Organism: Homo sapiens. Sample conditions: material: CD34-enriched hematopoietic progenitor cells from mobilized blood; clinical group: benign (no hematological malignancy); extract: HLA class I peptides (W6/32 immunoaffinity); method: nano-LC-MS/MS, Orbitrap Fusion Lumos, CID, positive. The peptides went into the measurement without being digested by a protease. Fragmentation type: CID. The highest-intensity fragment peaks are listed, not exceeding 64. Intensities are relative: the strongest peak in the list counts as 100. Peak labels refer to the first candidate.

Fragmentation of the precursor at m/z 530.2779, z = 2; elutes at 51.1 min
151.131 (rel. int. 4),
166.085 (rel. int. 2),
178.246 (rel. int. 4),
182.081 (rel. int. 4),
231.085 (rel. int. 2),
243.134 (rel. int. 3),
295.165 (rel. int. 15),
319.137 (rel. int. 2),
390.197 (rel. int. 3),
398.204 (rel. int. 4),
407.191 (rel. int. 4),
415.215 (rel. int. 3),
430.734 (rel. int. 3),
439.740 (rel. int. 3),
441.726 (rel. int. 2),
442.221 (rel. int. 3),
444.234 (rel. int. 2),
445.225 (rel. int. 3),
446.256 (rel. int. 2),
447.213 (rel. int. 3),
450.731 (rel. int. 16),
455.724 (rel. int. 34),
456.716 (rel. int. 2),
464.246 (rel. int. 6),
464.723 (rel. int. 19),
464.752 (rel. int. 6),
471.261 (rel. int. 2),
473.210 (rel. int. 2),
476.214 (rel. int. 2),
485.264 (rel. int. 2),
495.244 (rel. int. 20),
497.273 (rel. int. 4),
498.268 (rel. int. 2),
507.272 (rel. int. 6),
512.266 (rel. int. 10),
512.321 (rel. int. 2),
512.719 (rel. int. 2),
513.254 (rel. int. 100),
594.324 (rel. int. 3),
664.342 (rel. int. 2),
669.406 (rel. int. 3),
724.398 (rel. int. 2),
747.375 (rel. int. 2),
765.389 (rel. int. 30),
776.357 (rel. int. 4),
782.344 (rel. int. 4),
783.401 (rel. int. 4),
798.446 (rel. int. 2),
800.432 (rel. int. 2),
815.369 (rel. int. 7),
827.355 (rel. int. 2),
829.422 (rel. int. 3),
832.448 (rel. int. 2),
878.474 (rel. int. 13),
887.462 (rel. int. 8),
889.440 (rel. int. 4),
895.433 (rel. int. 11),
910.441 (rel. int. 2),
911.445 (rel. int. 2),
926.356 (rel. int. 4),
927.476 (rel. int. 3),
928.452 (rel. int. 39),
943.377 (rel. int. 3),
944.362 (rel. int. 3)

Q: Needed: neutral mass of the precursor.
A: A neutral mass of 1058.541 Da follows from (m/z − 1.00728) × 2.

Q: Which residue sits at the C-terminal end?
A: L/I, that is, leucine or isoleucine.

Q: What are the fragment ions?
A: 243.134: y(2)-H2O, 398.204: y(3), 444.234: y(7)++, 455.724: b(8)-H2O++, 464.723: b(8)++, 497.273: y(4), 724.398: y(6), 887.462: y(7), 910.441: b(8)-H2O, 911.445: b(8)-H2O M+1, 928.452: b(8)

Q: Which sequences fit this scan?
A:
#1 TAYNLVHEL (90%)
Looks chimeric with: GLIDHQTYL/2 at m/z 530.28, with 295.165: y(2), 664.342: b(6), 765.389: b(7), 776.357: y(6), 889.440: y(7)